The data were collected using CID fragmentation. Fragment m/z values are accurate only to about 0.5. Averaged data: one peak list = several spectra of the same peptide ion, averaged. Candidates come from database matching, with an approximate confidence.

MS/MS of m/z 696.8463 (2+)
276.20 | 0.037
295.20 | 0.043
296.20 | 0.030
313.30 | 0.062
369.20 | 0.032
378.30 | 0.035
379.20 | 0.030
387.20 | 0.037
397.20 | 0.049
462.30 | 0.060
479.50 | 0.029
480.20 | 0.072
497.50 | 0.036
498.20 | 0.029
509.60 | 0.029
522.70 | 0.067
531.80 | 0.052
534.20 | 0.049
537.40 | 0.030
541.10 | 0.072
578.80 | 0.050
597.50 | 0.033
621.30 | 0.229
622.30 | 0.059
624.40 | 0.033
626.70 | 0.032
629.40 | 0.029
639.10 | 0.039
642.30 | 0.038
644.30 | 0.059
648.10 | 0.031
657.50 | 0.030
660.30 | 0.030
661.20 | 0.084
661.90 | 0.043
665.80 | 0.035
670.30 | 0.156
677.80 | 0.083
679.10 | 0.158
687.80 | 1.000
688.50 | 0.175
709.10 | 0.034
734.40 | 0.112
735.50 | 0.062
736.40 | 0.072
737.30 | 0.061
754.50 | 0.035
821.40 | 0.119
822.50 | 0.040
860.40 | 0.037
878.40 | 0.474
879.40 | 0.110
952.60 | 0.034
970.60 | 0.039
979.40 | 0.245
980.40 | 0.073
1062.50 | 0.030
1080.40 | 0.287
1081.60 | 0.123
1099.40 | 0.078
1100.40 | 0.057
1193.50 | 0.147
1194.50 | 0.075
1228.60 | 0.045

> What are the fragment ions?
276.20 y2, 534.20 y4, 621.30 y5, 734.40 y6, 821.40 y7, 878.40 y8, 979.40 y9, 1080.40 y10, 1193.50 y11, 313.30 b3, 387.20 y3-18, 860.40 y8-18, 1062.50 y10-18, 295.20 b3-18, 397.20 b4-17, 498.20 b5-17, 642.30 b7-17, 754.50 b8-18, 970.60 b10-18, 1228.60 b12-18, 687.80 precursor-18^2+, 622.30 y5 isotope, 735.50 y6 isotope, 822.50 y7 isotope, 879.40 y8 isotope, 980.40 y9 isotope, 1081.60 y10 isotope, 1194.50 y11 isotope

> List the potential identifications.
* QAITTGSISEEEK | 0.99

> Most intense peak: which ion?
The ion precursor-18^2+ accounts for m/z 687.80: the whole peptide after loss of water.

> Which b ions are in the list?
b3.

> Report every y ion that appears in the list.
y2, y4, y5, y6, y7, y8, y9, y10 and y11.